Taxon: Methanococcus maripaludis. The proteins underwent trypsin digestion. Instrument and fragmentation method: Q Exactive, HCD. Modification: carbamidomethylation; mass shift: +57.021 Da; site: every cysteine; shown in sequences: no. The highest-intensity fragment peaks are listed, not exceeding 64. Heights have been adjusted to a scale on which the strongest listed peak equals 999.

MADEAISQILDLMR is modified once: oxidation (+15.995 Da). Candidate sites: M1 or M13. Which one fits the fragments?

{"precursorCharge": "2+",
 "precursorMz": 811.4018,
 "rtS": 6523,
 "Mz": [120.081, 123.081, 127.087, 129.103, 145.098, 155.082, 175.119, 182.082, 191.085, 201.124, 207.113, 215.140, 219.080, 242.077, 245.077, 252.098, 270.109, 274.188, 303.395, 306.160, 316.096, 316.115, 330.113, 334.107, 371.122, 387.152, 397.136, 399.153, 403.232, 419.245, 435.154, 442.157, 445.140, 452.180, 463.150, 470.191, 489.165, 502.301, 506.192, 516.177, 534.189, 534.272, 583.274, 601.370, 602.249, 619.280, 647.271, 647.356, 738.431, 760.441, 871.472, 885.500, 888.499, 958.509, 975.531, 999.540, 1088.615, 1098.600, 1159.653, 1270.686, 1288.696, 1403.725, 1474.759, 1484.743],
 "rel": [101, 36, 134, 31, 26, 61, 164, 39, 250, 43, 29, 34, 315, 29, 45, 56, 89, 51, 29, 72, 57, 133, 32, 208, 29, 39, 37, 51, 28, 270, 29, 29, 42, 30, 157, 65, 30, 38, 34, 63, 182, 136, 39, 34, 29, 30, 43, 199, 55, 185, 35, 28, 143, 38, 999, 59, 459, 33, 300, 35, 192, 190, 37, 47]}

With the modification at M1, the peptide reads M(ox)ADEAISQILDLMR. When tested against b(2) at 219.080, y(8) at 975.531 and y(9) at 1088.615, the placement at M1 holds and the placement at M13 does not.

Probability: 99%
Peak labels:
| m/z | ion |
|---|---|
| 155.082 | b(2)-CH4SO |
| 175.119 | y(1) |
| 191.085 | a(2) |
| 201.124 | internal IS |
| 219.080 | b(2) |
| 245.077 | internal DE |
| 270.109 | b(3)-CH4SO |
| 306.160 | y(2) |
| 316.096 | b(3)-H2O |
| 316.115 | internal ADE |
| 334.107 | b(3) |
| 387.152 | internal ADEA |
| 399.153 | b(4)-CH4SO |
| 419.245 | y(3) |
| 435.154 | a(4) |
| 445.140 | b(4)-H2O |
| 463.150 | b(4) |
| 470.191 | b(5)-CH4SO |
| 506.192 | a(5) |
| 516.177 | b(5)-H2O |
| 534.189 | b(5) |
| 534.272 | y(4) |
| 583.274 | b(6)-CH4SO |
| 619.280 | a(6) |
| 647.271 | b(6) |
| 647.356 | y(5) |
| 760.441 | y(6) |
| 871.472 | y(7)-NH3 |
| 888.499 | y(7) |
| 958.509 | y(8)-NH3 |
| 975.531 | y(8) |
| 1088.615 | y(9) |
| 1159.653 | y(10) |
| 1270.686 | y(11)-H2O |
| 1288.696 | y(11) |
| 1403.725 | y(12) |
| 1474.759 | y(13) |